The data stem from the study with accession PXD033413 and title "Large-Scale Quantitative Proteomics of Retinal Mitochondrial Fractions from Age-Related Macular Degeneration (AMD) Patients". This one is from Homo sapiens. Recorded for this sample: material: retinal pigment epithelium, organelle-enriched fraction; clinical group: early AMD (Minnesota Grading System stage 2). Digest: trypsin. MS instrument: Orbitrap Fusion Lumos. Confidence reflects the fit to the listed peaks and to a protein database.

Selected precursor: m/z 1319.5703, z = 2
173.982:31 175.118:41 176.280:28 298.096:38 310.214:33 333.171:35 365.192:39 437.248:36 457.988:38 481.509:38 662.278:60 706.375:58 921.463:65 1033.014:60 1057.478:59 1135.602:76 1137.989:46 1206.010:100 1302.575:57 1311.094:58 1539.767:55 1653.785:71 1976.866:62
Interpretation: VQHC(+57.02)HYC(+57.02)GGSGMETINTGPFVMR
Estimated confidence: probable
Other possibilities: none close
Modifications: carbamidomethylation on C4 and carbamidomethylation on C7 | Calculated mass: 2637.1345 Da | Precursor error: -3.2 ppm | Bond coverage: 9 of 22 | Stretches of unproven order: V1-Q2, Y6-C7, G8-E13, T14-I15, N16-T17, G18-M22
Peak labels: 175.118 y_1; 706.375 y_6; 921.463 y_8; 1135.602 y_10; 1653.785 y_16; 1976.866 y_18; 1057.478 y_19^2+; 1206.010 y_21^2+; 365.192 b_3; 662.278 b_5; 298.096 int HC(+57.02)